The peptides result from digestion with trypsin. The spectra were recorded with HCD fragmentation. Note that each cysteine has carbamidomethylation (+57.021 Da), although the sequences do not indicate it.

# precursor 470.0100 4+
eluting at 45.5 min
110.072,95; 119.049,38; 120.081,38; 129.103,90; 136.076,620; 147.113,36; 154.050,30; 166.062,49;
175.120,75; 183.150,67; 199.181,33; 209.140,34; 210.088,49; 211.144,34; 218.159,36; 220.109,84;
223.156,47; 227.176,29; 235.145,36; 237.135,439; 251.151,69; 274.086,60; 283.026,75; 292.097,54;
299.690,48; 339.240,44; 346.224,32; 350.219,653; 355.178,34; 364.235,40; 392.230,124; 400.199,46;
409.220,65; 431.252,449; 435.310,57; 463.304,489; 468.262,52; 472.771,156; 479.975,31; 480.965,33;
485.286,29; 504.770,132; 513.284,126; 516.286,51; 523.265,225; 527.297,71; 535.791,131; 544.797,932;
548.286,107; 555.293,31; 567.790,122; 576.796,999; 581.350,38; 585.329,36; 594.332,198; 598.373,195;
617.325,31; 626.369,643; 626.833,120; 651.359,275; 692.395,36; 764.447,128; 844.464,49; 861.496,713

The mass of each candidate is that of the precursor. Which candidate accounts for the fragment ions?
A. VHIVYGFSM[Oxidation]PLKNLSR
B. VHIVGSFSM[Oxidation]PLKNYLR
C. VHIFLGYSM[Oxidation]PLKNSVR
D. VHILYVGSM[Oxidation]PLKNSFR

D, which is VHILYVGSM[Oxidation]PLKNSFR.

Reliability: 0.99
Ion assignments:
576.80 → y10²⁺
544.80 → y10-CH4SO²⁺
861.50 → y7
350.22 → b3
626.37 → b5
136.08 → imm(Y)
463.30 → b4
431.25 → y7²⁺
237.14 → b2
651.36 → y5
523.27 → y4
598.37 → a5
472.77 → y8-CH4SO²⁺
504.77 → y8²⁺
764.45 → y6
567.79 → y10-H2O²⁺
548.29 → y9²⁺
110.07 → imm(H)
175.12 → y1
527.30 → internal HILY
251.15 → internal HI
183.15 → internal PL-CO
409.22 → y3
274.09 → internal GSM[Oxidation]-H2O
435.31 → a4
292.10 → internal GSM[Oxidation]
516.29 → y9-CH4SO²⁺
844.46 → y7-NH3
223.16 → internal HI-CO
339.24 → internal PLK
364.24 → internal HIL
120.08 → imm(F)
209.14 → a2
211.14 → internal PL
199.18 → internal IL-CO
617.33 → y11-H2O²⁺
227.18 → internal IL